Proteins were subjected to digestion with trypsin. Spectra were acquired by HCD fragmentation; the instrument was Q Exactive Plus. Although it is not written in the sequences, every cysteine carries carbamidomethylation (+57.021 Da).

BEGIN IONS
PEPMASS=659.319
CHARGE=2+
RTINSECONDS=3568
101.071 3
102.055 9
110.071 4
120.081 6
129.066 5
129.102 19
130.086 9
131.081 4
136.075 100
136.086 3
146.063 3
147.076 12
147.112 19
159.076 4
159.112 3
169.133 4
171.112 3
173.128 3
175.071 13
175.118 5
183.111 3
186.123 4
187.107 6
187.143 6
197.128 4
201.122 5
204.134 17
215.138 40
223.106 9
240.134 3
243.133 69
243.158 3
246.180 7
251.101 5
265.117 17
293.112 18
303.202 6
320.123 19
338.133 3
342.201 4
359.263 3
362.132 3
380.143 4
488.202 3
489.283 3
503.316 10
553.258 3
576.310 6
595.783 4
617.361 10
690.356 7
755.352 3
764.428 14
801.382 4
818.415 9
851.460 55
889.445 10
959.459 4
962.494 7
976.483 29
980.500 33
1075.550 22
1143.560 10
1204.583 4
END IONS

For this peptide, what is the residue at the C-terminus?
K (lysine).

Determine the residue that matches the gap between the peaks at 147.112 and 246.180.
The residue matching the gap of 99.068 is valine (V), residue mass 99.068.

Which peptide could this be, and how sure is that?
SSYESFNGSLVK, very high

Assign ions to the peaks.
147.112 y1, 246.180 y2, 359.263 y3, 503.316 y5, 617.361 y6, 764.428 y7, 851.460 y8, 980.500 y9, 1143.560 y10, 175.071 b2, 338.133 b3, 129.102 y1-H2O, 130.086 y1-NH3, 962.494 y9-H2O, 320.123 b3-H2O, 147.076 a2, 173.128 int(SL-CO), 183.111 int(SL-H2O), 201.122 int(SL), 223.106 int(SY-CO), 251.101 int(SY), 265.117 int(YE-CO), 293.112 int(YE), 362.132 int(SYE-H2O), 380.143 int(SYE), 102.055 Imm-E, 120.081 Imm-F, 136.075 Imm-Y
Probable co-eluting peptide: IEVSAQNSWVGK (2+), giving 204.134 y2, 243.133 b2, 303.202 y3, 342.201 b3, 489.283 y4, 576.310 y5, 690.356 y6, 818.415 y7, 889.445 y8, 976.483 y9, 1075.550 y10, 1204.583 y11